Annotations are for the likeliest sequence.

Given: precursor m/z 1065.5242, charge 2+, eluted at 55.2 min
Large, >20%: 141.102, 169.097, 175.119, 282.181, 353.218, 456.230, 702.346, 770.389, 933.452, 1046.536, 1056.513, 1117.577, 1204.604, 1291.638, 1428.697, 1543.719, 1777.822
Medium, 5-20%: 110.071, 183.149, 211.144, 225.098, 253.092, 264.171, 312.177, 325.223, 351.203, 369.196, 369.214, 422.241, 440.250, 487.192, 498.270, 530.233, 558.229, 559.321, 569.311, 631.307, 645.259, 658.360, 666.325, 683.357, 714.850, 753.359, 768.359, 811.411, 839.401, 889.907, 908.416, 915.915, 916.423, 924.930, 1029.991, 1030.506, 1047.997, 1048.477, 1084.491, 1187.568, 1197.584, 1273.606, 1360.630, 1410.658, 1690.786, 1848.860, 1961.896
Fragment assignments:
ion	m/z
H immonium	110.07
a2	141.10
b2	169.10
y1	175.12
int(PL-CO)	183.15
int(PL)	211.14
int(HS)	225.10
int(N[Deamidated]H)	253.09
b3-H2O	264.17
b3	282.18
y2	312.18
a4	325.22
b4	353.22
y3	369.20
int(PLAS)	369.21
b5-H2O	422.24
b5	440.25
y4	456.23
int(SFN[Deamidated]H)	487.19
y5	569.31
int(PLASFN[Deamidated])	631.31
y6-NH3	666.33
y6	683.36
b7	702.35
y13^2	714.85
y7-NH3	753.36
y7	770.39
a8	811.41
b8	839.40
b9-H2O	908.42
y8-NH3	916.42
y17^2	924.93
y8	933.45
y9	1046.54
p-H2O^2	1056.51
y10	1117.58
y11-NH3	1187.57
b12	1197.58
y11	1204.60
y12	1291.64
y13	1428.70
y14	1543.72
y15	1690.79
y16	1777.82
y17	1848.86
Top candidate: APLASFN[Deamidated]HSSALYSNLSGHR
Reliability: near certain, 99%
Lower-ranked matches: none
Chemical formula: C93H140N28O30; Mass error: +2.3 ppm; Share of listed intensity explained: 86%; Backbone bonds with an ion: 18 of 19; Protein's organism: Homo sapiens; Precursor neutral mass: 2129.034 Da

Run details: Sample source (organism): Homo sapiens. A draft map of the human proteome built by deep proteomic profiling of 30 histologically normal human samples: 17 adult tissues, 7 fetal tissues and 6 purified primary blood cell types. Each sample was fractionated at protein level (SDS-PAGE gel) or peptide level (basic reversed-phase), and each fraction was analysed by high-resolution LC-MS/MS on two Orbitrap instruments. Sample details: clinical group: histologically normal; time: adult; material: urinary bladder; extract: basic reversed-phase peptide fractionation; method: basic reversed-phase fractionation, LTQ Orbitrap Elite; fraction: 23. The protein sample was treated with trypsin for digestion. The peptide ions were fragmented by HCD.